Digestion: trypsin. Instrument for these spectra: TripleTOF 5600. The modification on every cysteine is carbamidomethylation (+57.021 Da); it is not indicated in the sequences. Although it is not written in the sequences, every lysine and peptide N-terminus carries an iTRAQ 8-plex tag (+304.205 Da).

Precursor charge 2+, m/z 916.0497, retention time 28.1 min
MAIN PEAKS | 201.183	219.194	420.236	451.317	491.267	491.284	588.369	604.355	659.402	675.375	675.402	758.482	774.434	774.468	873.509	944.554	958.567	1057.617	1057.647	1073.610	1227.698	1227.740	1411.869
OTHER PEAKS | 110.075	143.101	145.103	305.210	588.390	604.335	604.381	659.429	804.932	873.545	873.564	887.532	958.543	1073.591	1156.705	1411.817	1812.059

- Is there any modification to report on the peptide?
  No, nothing to report.

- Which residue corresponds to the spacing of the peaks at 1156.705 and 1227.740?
  The step is 71.035; alanine (A) has residue mass 71.037 and matches it.

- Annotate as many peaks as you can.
  y(1)	451.317
y(2)	588.369
y(3)	659.402
y(4)	758.482
y(5)	887.532
y(6)	958.567
y(7)	1057.617
y(8)	1156.705
y(9)	1227.740
y(11)	1411.869
b(1)	420.236
b(2)	491.284
b(3)	604.355
b(4)	675.402
b(5)	774.468
b(6)	873.545
b(7)	944.554
b(8)	1073.610
whole tag	305.210

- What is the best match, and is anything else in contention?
  DALAVVAEVAHK
ID confidence: very high

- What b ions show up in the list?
  b1, b2, b3, b4, b5, b6, b7 and b8.

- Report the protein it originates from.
  NADH dehydrogenase [ubiquinone] iron-sulfur protein 1, mitochondrial (Ahy_A03g011295, A0A445DQB8), residues 361 to 372; it is shared, with other genes numbering 1.

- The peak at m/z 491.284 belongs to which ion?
  m/z 491.284 corresponds to b(2), i.e. the first 2 residues (DA), charge 1+.